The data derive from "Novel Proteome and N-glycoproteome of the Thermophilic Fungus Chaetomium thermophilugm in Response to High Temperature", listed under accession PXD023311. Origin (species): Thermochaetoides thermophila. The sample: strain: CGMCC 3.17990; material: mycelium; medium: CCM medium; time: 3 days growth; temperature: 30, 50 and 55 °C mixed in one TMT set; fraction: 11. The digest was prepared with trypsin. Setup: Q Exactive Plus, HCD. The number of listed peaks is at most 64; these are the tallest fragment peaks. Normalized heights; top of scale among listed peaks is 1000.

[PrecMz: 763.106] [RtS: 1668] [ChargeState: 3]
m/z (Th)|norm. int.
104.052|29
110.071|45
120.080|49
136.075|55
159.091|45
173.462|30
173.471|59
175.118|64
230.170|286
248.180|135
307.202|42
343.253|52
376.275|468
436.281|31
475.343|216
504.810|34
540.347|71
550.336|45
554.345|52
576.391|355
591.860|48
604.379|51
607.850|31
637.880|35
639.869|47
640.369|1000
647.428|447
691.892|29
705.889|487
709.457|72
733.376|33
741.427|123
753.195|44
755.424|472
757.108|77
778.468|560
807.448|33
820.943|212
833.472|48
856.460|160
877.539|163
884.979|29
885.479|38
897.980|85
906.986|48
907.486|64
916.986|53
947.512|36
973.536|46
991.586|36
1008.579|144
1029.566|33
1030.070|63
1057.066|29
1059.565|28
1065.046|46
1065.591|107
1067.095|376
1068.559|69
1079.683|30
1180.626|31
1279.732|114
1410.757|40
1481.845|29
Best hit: (+229.16)-LNRLPAGGVGDMVMATVK(+229.16)
Estimated confidence: 99%
Modifications: a TMT 6/10/11-plex tag on the N-terminus and a TMT 6/10/11-plex tag on K18
Share of listed intensity explained: 73%
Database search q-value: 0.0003
From protein: 60S ribosomal protein l23-like protein (CTHT_0074440, G0SI44)
Location: 48-65
Measured neutral mass: 2286.296 Da
Stretches of unproven order: N2-R3, L4-G8, G10-D11
Peak labels: imm M at 104.052; intact tag at 230.170; b3++ at 307.202; b1 at 343.253; y1 at 376.275; y2 at 475.343; b8++ at 504.810; b9++ at 554.345; y3 at 576.391; b11++ at 640.369; y4 at 647.428; b12++ at 705.889; b4-NH3 at 709.457; b13++ at 755.424; parent-H2O+++ at 757.108; y5 at 778.468; b14++ at 820.943; b15++ at 856.460; y6 at 877.539; b16-H2O++ at 897.980; b16++ at 906.986; b16++ M+1 at 907.486; b17-H2O++ at 947.512; b8-NH3 at 991.586; y7 at 1008.579; y9 at 1180.626; b11 at 1279.732